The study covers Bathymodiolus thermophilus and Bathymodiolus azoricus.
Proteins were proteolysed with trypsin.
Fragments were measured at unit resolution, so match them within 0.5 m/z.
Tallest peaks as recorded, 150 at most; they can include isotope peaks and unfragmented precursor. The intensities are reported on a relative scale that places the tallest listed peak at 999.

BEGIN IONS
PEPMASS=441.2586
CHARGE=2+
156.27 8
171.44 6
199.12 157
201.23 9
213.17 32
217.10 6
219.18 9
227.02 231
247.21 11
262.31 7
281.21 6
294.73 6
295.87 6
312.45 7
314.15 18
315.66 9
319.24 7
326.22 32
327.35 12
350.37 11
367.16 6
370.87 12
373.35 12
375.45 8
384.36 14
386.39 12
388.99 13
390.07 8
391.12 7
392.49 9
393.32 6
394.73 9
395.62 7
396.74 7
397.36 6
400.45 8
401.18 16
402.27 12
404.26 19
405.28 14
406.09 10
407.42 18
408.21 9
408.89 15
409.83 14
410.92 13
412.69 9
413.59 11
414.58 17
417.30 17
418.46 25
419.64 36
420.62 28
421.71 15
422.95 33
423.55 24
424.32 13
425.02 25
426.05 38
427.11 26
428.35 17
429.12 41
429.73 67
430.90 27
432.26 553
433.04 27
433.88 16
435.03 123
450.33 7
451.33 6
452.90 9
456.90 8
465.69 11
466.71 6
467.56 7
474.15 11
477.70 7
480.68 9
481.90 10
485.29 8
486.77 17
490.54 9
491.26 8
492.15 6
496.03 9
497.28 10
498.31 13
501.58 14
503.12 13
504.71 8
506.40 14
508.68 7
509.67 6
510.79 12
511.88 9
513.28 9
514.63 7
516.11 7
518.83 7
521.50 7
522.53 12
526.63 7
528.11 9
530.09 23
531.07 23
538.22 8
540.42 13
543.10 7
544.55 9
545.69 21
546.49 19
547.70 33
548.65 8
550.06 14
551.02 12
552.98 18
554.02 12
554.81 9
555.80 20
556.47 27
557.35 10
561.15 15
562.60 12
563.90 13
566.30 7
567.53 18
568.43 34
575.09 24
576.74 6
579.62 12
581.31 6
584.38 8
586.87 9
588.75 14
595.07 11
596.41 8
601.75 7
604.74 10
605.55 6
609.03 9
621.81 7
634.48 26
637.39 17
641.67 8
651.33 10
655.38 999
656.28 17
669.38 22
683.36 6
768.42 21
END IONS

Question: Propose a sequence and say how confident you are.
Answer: IISELLGH 85%

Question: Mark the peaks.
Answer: 199.12: a2+, 213.17: y2+, 227.02: b2+, 326.22: y3+, 432.26: p-H2O++, 556.47: b5+, 557.35: b5+ isotope, 568.43: y5+, 655.38: y6+, 656.28: y6+ isotope, 669.38: b6+, 768.42: y7+

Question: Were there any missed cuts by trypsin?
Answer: No missed sites.

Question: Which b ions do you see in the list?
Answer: b2, b5 and b6.

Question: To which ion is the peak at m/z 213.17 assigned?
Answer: The ion y2+ accounts for m/z 213.17: the last 2 residues (GH), charge 1+.